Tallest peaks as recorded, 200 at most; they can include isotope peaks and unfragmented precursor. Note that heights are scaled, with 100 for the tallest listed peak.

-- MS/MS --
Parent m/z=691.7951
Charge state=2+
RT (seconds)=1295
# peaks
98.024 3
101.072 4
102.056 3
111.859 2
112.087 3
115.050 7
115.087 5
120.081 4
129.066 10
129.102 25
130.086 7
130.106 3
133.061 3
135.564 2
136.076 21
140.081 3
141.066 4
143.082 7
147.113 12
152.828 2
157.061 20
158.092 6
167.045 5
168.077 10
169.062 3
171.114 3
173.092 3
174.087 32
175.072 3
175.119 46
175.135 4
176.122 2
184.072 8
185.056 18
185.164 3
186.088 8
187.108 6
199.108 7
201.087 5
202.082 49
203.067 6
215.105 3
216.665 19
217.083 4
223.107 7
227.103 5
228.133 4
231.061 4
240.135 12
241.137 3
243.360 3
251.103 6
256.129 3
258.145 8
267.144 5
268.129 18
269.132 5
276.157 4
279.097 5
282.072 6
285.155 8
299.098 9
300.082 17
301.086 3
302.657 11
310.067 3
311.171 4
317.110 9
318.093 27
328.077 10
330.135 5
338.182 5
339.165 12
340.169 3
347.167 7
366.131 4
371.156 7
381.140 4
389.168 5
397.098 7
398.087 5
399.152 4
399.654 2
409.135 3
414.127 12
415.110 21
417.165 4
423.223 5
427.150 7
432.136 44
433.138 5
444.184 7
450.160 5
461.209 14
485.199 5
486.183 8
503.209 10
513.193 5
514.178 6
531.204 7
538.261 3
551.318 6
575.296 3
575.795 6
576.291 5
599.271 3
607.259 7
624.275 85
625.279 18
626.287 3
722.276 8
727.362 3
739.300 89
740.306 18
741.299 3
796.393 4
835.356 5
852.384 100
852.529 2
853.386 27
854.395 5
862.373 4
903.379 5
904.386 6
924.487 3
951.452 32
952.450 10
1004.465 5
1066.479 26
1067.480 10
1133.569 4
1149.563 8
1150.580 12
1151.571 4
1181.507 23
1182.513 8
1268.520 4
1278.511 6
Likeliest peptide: NSDDVIDYNGDR, probability 99%
Mods: none; Elemental formula: C55H83N17O25; Calculated mass: 1381.5746 Da; Intensity explained: 63%; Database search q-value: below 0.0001; Protein's organism: Echinococcus multilocularis; Observed mass: 1381.576 Da; Order not shown by the fragments: N1-S2, G10-D11
Peak identities: immonium R-NH3 = 112.087; immonium Y = 136.076; y1-NH3 = 158.092; a2 = 174.087; int SD-CO = 175.072; y1 = 175.119; y1 iso1 = 176.122; b2-H2O = 184.072; b2-NH3 = 185.056; b2 = 202.082; int SD = 203.067; int DD = 231.061; int DY-CO = 251.103; int DY = 279.097; b3-H2O = 299.098; b3-NH3 = 300.082; b3-NH3 iso1 = 301.086; b3 = 317.110; int SDD = 318.093; y3 = 347.167; b4-H2O = 414.127; b4-NH3 = 415.110; b4 = 432.136; b4 iso1 = 433.138; y4-NH3 = 444.184; int DYNG = 450.160; y4 = 461.209; a5 = 503.209; b5-H2O = 513.193; b5-NH3 = 514.178; b5 = 531.204; y5 = 624.275; y5 iso1 = 625.279; y5 iso2 = 626.287; y6-NH3 = 722.276; y6 = 739.300; y6 iso1 = 740.306; b7-H2O = 741.299; y7-NH3 = 835.356; y7 = 852.384; y7 iso1 = 853.386; y7 iso2 = 854.395; y8 = 951.452; y8 iso1 = 952.450; y9 = 1066.479; y9 iso1 = 1067.480; y10 = 1181.507; y10 iso1 = 1182.513

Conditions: Species: Echinococcus multilocularis. Sample details: material: metacestode vesicle tissue; method: nanoLC C18, Q Exactive, data-dependent label-free. Proteins were cut into peptides with trypsin. Frag. method: HCD.